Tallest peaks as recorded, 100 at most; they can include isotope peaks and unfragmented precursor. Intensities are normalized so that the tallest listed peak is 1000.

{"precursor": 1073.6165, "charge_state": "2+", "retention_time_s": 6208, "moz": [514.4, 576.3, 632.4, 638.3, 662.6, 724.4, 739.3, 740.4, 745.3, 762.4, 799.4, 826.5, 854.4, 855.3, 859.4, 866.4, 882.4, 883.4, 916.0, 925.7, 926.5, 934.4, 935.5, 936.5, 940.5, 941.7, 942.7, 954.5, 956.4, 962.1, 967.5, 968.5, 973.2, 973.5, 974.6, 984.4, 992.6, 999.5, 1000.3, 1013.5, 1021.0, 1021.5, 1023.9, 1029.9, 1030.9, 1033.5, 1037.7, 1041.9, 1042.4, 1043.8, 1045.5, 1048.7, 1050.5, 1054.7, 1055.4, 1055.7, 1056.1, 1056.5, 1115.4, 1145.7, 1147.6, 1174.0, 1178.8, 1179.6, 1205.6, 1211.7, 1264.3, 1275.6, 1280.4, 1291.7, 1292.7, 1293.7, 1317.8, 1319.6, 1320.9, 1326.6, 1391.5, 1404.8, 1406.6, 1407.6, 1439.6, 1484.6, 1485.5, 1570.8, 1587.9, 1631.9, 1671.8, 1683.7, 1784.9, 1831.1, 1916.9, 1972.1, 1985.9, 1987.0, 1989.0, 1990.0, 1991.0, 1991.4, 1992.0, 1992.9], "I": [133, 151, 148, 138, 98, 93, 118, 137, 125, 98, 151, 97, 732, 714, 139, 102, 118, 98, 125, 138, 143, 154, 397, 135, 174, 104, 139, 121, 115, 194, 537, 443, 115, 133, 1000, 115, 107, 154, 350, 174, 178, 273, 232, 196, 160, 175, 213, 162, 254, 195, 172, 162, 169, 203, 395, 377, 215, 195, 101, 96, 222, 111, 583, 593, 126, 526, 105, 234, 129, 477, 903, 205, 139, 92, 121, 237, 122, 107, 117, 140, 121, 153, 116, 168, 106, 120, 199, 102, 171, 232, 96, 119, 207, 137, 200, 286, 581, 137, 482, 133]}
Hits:
1) [TMTpro]-GLTMLDLVQEGNLGLIR (confidence 0.90)
PTMs: a TMTpro tag on the N-terminus | Molecular formula: C88[13C]7H165N23[15N]2O28S | Monoisotopic mass: 2145.2152 Da | Precursor mass error: +1.5 ppm | Matched intensity: 18% | Backbone bonds with an ion: 11 of 16 | Measured neutral mass: 2145.218 Da | Stretches of unproven order: G11-I16
Annotated peaks: 576.3 -> b3, 724.4 -> y7-H2O, 854.4 -> y8-NH3, 935.5 -> b6, 936.5 -> b6 iso1, 999.5 -> y9, 1048.7 -> b7, 1147.6 -> b8, 1211.7 -> y11, 1275.6 -> b9, 1326.6 -> y12, 1404.8 -> b10, 1439.6 -> y13, 1570.8 -> y14, 1671.8 -> y15, 1784.9 -> y16, 1972.1 -> b16

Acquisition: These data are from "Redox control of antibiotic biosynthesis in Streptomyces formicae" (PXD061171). Taxon: Streptomyces formicae. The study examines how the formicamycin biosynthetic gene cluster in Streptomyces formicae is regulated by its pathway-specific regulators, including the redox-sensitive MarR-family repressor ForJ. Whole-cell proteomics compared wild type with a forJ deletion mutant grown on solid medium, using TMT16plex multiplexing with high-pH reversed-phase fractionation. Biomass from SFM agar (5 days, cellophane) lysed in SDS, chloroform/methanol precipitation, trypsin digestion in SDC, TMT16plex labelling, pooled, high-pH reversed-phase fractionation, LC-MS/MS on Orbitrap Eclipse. The peptides result from digestion with trypsin. Acquisition details: instrument Orbitrap Eclipse, fragmentation CID. Fragment m/z values are accurate only to about 0.5.